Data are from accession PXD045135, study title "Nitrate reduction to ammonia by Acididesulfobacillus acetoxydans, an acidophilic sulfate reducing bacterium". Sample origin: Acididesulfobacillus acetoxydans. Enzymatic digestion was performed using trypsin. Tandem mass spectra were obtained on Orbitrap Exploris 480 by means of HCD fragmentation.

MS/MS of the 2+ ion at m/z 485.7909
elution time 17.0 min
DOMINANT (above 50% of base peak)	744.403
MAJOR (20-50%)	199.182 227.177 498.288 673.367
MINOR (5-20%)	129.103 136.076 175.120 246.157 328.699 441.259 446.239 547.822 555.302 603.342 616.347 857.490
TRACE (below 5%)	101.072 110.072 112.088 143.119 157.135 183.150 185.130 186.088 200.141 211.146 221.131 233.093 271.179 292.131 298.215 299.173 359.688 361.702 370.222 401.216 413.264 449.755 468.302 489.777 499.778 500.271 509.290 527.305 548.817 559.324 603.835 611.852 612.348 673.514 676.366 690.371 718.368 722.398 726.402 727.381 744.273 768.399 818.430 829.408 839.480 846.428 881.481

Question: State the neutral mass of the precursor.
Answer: The calculation (m/z − 1.00728) × 2 returns 969.567 Da.

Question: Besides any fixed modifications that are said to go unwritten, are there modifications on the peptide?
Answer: No modifications to list.

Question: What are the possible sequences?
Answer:
* LLAGGLAEAR: 0.99

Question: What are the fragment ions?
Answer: 112.088 = R-NH3 immonium | 157.135 = LA-CO internal | 175.120 = y1 | 185.130 = LA internal | 186.088 = AGG internal | 199.182 = a2 | 227.177 = b2 | 246.157 = y2 | 298.215 = b3 | 299.173 = LAGG internal | 446.239 = y4 | 559.324 = y5 | 616.347 = y6 | 673.367 = y7 | 727.381 = y8-NH3 | 744.403 = y8 | 839.480 = y9-H2O | 857.490 = y9
Likely co-fragmented peptide: RVGGANYQVPIEVRPER [z=4] - 370.222 = b4 | 401.216 = y3 | 441.259 = b5 | 555.302 = b6 | 718.368 = b7 | 846.428 = b8